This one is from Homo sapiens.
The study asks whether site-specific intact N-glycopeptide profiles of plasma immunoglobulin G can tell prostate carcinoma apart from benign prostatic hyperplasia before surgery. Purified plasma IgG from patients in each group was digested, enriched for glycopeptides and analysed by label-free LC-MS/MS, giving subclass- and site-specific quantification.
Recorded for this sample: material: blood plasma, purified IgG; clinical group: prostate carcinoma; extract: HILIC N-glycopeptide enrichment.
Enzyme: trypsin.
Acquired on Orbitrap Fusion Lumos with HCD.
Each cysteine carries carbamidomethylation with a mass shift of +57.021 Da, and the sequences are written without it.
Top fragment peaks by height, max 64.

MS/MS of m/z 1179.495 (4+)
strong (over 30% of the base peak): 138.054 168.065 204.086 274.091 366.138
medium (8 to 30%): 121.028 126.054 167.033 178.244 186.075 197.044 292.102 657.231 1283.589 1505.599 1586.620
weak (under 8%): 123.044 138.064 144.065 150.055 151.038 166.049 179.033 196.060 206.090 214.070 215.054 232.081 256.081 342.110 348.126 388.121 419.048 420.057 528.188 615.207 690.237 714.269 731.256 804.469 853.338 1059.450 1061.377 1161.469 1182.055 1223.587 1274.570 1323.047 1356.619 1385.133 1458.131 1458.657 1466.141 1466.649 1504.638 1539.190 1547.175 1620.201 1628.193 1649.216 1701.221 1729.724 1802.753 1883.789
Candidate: LAGKPTHVNVSVVM(ox)AEVDGTCY, glycosylated (about 2352 Da of glycan, composition uncertain)
Confidence in the match: 90%
What each peak is:
* 138.054 = HexNAc fragment
* 144.065 = HexNAc fragment
* 168.065 = HexNAc-2H2O
* 186.075 = HexNAc-H2O
* 204.086 = HexNAc
* 274.091 = NeuAc-H2O
* 292.102 = NeuAc
* 342.110 = y2
* 366.138 = HexHexNAc
* 528.188 = Hex2HexNAc
* 615.207 = y5
* 657.231 = HexHexNAcNeuAc
* 714.269 = y6
* 804.469 = b8
* 1061.377 = y9
* 1182.055 = Y0^2
* 1283.589 = Y1^2
* 1356.619 = Y1+Fuc^2
* 1385.133 = Y2^2
* 1547.175 = Y4^2